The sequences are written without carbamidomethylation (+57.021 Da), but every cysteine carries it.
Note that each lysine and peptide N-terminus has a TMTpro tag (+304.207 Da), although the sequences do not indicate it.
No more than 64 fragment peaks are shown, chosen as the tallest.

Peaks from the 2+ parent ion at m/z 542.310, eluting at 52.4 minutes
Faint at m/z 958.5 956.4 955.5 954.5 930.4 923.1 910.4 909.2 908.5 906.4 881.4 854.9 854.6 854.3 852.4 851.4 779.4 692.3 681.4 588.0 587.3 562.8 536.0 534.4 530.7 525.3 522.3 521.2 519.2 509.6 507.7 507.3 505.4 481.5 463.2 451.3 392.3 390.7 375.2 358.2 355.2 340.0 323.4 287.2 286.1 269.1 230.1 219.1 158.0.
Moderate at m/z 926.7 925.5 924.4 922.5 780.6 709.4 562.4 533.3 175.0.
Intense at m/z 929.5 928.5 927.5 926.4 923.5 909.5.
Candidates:
#1 SAVFAER	secure, 99%
Modified residues: only the fixed ones; Calculated monoisotopic mass: 1082.6045 Da; Share of listed intensity explained: 30%; Bond coverage: 6 of 6; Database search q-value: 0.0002; Protein's organism: Streptomyces formicae; Residues whose order the peaks leave open: none
Annotated peaks: y1 at 175.0 | y3 at 375.2 | y4 at 522.3 | y6 at 692.3 | b1 at 392.3 | b2 at 463.2 | b3 at 562.4 | b4 at 709.4 | b5 at 780.6 | b6 at 909.5 | y1-NH3 at 158.0 | y2-NH3 at 287.2 | y3-NH3 at 358.2 | a4 at 681.4 | prec-H2O++ at 533.3 | b6 13C at 910.4

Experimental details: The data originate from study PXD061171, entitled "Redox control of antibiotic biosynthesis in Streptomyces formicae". The sample analysed here came from Streptomyces formicae. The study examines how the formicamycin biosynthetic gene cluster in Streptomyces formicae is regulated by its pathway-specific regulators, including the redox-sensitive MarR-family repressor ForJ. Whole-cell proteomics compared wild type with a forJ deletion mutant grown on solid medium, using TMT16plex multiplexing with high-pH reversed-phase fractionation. Experimental condition: material: whole-cell biomass; medium: SFM agar; time: 5 days growth. Protein digestion was performed with trypsin. Acquisition details: instrument Orbitrap Eclipse, fragmentation CID. Fragments were measured at unit resolution, so match them within 0.5 m/z.